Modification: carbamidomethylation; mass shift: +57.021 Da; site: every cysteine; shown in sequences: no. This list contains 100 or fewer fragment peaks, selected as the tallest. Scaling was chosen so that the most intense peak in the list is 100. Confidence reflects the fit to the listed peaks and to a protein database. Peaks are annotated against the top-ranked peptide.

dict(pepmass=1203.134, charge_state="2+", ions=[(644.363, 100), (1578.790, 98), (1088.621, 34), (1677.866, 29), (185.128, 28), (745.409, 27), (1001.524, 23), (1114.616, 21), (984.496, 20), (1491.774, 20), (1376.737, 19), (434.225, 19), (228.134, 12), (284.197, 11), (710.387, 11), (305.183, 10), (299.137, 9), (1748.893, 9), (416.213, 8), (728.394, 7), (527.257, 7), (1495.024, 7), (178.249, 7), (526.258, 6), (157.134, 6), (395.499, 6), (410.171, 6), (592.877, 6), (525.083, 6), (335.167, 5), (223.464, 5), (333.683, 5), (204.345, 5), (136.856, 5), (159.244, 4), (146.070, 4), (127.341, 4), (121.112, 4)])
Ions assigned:
mz,ion
157.13,a2
185.13,b2
228.13,internal VQ
284.20,b3
305.18,y3
416.21,y4-H2O
434.23,y4
644.36,y6
710.39,b8-H2O
728.39,b8
745.41,y7
984.50,y9-NH3
1001.52,y9
1114.62,y10
1376.74,y12
1491.77,y13
1578.79,y14
1677.87,y15
1748.89,y16
Interpretation: AIVQSGTAVSN(deam)YVIQQTPIESAK (high, 99%)
Mods: deamidation on N11
Calculated monoisotopic mass: 2404.2486 Da
Explained intensity: 78%
Bond coverage: 13 of 22
Source protein: Juvenile hormone esterase-like isoform X1 (LOC113498447, A0A7E5W0T6)
Residues: 225-247
Measured neutral mass: 2404.253 Da
Residues the ladder does not order: A1-I2, Q4-T7, Y12-V13, P18-I19, S21-K23

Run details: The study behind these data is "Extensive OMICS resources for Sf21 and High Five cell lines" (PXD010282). Organisms in this study: Spodoptera frugiperda and Trichoplusia ni. The sample: strain: High Five; material: cells; extract: tryptic peptides, high pH reversed-phase prefractionated; method: MaxQuant Andromeda peak list, HCD FTMS. Enzyme: trypsin. These are deconvoluted peaks, so an ion of higher charge, the precursor included, can appear at its 1+ m/z.